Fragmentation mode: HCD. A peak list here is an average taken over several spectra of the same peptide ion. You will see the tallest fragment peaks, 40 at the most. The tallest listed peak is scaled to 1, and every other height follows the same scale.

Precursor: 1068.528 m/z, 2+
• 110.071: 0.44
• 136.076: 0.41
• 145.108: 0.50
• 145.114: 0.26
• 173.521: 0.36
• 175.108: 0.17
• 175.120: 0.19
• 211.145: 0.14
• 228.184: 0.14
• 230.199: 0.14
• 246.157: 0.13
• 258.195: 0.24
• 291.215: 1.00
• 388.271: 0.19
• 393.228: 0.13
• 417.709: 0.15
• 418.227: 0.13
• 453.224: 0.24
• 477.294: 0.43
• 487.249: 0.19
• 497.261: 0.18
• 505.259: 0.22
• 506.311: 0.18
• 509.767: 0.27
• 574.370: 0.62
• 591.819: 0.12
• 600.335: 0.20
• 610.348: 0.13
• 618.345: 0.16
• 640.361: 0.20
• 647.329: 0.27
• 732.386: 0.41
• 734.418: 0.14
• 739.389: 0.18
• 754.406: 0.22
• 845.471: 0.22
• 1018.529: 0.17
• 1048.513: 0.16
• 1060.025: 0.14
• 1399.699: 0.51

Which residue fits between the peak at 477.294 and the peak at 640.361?
The residue mass of tyrosine (Y) is 163.063, which matches the gap of 163.067.

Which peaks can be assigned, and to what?
291.22 is y(1) +K[iTRAQ4plex], 477.29 is y(2) +W, 640.36 is y(3) +Y, 754.41 is y(4) +N, 1048.51 is y(6) +YM, 258.20 is b(1) +[iTRAQ4plex]-I, 418.23 is b(2) +C[Carbamidomethyl], 505.26 is b(3) +S, 618.35 is b(4) +L, 732.39 is b(5) +N, 845.47 is b(6) +L, 487.25 is b(3)-H2O, 600.34 is b(4)-H2O, 230.20 is a(1), 1060.03 is precursor-NH3++, 136.08 is Imm-Y, 145.11 is intact tag

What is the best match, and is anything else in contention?
[iTRAQ4plex]-IC[Carbamidomethyl]SLNLNEYMNYWK[iTRAQ4plex] (0.99)

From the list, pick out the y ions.
y1, y2, y3, y4 and y6.

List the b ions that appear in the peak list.
b1, b2, b3, b4, b5 and b6.

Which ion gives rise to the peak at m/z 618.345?
You are looking at b(4) at m/z 618.345, which corresponds to the first 4 residues (ICSL), charge 1+.